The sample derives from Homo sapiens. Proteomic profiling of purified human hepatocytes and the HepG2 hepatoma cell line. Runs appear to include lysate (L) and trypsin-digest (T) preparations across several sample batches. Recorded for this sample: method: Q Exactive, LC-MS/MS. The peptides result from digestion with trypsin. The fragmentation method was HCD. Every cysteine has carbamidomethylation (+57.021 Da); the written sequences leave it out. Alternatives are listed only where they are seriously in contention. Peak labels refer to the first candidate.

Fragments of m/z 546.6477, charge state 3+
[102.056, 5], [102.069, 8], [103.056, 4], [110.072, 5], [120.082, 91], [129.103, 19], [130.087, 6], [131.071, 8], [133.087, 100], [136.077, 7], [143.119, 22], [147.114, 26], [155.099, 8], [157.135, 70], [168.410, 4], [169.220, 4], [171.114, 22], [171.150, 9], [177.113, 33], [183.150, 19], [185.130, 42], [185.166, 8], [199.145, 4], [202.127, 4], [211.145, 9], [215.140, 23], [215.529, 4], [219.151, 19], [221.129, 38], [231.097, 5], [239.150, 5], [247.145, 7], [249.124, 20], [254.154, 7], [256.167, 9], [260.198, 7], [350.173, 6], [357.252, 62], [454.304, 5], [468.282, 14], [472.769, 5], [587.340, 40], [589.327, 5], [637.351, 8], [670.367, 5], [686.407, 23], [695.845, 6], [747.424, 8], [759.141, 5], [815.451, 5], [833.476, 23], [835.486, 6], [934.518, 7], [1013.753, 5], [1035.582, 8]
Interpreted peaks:
* 147.11 = y1
* 260.20 = y2
* 357.25 = y3
* 587.34 = y5
* 686.41 = y6
* 833.48 = y7
* 934.52 = y8
* 1035.58 = y9
* 185.13 = b2
* 256.17 = b3
* 129.10 = y1-H2O
* 130.09 = y1-NH3
* 468.28 = y4-H2O
* 815.45 = y7-H2O
* 157.14 = a2
* 143.12 = AV-CO internal
* 171.11 = AV internal
* 183.15 = PL-CO internal
* 211.15 = PL internal
* 219.15 = FV-CO internal
* 221.13 = TF-CO internal
* 231.10 = TE internal
* 247.15 = FV internal
* 249.12 = TF internal
* 350.17 = TFT internal
* 102.06 = E immonium
* 120.08 = F immonium
Possible sequences:
* ALAVTFTTFVTEPLK | 99%
Chemical formula: C78H124N16O22 | Precursor error: +8.3 ppm | Protein match: Chloride channel CLIC-like protein 1 (CLCC1, Q96S66) | Position in protein: 299-313